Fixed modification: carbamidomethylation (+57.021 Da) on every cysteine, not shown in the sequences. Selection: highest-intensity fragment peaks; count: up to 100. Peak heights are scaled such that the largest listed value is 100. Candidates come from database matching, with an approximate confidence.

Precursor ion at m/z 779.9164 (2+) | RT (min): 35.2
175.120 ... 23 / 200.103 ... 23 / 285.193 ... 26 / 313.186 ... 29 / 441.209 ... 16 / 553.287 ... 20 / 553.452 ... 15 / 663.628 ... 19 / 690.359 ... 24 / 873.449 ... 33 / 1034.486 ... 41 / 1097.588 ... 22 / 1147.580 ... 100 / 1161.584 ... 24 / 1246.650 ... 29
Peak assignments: y_1 at 175.12 | b_3 at 200.10 | a_4 at 285.19 | b_4 at 313.19 | y_5 at 690.36 | y_8 at 1034.49 | y_9 at 1147.58 | y_10 at 1246.65
Best match: AAGLVLNTECEILR, probability 90%
Modified residues: only the fixed ones
Formula: C66H115N19O22S
Theoretical neutral mass: 1557.8185 Da
Intensity explained: 67%
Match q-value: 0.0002
Observed mass: 1557.818 Da
Stretches of unproven order: A1-G3, N7-E9, C10-L13

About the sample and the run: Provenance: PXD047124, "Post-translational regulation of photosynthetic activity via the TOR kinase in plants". The sample originates from Nicotiana benthamiana. Conditions of this sample: material: leaf; treatment: biotin labelling; extract: streptavidin enrichment of biotinylated proteins. Enzyme: trypsin. Data were collected with HCD fragmentation on Q Exactive.